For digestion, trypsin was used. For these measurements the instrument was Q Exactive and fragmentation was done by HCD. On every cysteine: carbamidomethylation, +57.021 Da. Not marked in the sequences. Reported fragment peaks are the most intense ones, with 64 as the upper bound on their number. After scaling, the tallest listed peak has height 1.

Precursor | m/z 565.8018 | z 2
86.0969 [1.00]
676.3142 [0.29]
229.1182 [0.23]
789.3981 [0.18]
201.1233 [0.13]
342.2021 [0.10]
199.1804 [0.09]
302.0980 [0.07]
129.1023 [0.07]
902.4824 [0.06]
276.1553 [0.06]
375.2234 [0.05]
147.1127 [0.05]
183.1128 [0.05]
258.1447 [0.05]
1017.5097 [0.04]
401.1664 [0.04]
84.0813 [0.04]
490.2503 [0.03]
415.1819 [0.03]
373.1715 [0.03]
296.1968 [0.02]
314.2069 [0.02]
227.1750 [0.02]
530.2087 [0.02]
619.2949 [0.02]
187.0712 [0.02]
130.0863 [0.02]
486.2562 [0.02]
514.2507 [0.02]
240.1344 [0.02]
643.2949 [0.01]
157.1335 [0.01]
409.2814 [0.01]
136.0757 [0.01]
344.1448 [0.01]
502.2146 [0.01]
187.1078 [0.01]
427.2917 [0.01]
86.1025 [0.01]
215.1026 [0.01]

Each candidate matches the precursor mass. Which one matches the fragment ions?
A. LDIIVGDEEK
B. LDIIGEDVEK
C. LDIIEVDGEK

Option: B; peptide: LDIIGEDVEK. Series b and y, matched ions: 8 for A, 11 for B and 8 for C.

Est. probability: 99%
Fragment matches: y(1) (147.1127), y(2) (276.1553), y(3) (375.2234), y(4) (490.2503), y(5) (619.2949), y(6) (676.3142), y(7) (789.3981), y(8) (902.4824), y(9) (1017.5097), b(2) (229.1182), b(3) (342.2021), y(1)-H2O (129.1023), y(1)-NH3 (130.0863), y(2)-H2O (258.1447), a(2) (201.1233), a(3) (314.2069), internal GE (187.0712), internal DV-CO (187.1078), internal II-CO (199.1804), internal DV (215.1026), internal II (227.1750), internal GED (302.0980), internal EDV (344.1448), internal GEDV (401.1664), internal IGED (415.1819), imm K-NH3 (84.0813), imm L/I (86.0969)